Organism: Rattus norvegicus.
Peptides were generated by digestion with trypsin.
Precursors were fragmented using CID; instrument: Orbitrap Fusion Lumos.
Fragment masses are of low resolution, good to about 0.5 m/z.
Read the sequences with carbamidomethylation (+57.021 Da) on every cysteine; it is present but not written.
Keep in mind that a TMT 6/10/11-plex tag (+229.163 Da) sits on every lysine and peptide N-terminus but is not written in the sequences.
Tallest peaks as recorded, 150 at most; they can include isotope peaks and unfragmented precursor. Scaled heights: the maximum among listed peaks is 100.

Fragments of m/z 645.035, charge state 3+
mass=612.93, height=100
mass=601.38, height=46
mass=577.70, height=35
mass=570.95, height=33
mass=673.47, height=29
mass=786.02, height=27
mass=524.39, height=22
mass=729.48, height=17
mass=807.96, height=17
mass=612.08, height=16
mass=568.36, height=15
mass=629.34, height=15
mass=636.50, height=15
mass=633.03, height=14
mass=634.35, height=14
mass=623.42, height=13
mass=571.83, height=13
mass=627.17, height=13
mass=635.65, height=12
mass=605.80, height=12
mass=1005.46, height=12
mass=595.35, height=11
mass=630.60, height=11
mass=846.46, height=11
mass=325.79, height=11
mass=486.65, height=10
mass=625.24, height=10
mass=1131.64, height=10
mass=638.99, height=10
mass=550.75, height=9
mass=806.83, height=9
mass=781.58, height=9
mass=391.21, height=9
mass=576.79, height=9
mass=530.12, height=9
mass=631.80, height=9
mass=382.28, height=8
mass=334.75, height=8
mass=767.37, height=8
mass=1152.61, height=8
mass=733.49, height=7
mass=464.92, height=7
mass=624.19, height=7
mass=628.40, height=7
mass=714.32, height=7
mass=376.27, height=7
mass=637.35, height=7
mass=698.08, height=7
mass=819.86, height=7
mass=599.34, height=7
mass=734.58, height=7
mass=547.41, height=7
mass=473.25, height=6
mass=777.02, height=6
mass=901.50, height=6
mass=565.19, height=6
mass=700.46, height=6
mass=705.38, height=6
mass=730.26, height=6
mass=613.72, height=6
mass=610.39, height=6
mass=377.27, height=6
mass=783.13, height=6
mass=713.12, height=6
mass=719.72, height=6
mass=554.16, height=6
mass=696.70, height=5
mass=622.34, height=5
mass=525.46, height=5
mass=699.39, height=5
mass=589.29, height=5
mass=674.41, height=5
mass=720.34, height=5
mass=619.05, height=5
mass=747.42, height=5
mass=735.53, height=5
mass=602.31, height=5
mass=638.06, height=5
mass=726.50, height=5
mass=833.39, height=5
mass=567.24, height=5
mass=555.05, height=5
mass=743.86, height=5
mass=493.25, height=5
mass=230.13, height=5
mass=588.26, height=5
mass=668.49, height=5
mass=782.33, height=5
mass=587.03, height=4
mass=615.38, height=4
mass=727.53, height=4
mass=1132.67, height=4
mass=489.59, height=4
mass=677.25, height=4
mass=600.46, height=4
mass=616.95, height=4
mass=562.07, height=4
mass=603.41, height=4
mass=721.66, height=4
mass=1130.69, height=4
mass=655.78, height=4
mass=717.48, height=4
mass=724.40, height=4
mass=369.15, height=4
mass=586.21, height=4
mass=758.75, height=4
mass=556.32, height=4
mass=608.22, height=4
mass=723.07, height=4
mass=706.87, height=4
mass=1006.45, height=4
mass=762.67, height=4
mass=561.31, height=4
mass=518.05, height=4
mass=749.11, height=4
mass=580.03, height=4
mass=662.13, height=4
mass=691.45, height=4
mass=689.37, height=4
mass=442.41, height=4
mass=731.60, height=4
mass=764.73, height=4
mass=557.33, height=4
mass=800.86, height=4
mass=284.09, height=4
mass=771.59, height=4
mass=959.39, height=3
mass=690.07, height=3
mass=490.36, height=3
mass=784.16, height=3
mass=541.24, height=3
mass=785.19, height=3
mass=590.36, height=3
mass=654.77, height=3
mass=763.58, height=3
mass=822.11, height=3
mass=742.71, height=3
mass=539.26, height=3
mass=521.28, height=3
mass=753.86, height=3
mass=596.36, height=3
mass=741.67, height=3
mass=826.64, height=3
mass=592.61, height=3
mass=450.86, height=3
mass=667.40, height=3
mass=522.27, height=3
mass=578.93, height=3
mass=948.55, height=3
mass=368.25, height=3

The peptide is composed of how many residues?
It contains 13 residues.

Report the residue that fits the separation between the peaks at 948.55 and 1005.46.
The spacing comes out at 56.91. That corresponds to glycine (G), residue mass 57.02.

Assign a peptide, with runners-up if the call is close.
SIHTLFGDKLCAI
How sure: almost certain, 99%

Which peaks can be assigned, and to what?
334.75 b4++, 391.21 b5++, 550.75 b8++, 576.79 y8++, 577.70 b11+++, 601.38 b12+++, 638.99 precursor-H2O+++, 668.49 b4+, 729.48 b9++, 781.58 b5+, 786.02 b10++, 948.55 y6+, 1005.46 y7+, 1006.45 y7+ isotope, 1152.61 y8+

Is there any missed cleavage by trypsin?
1 missed: after K9.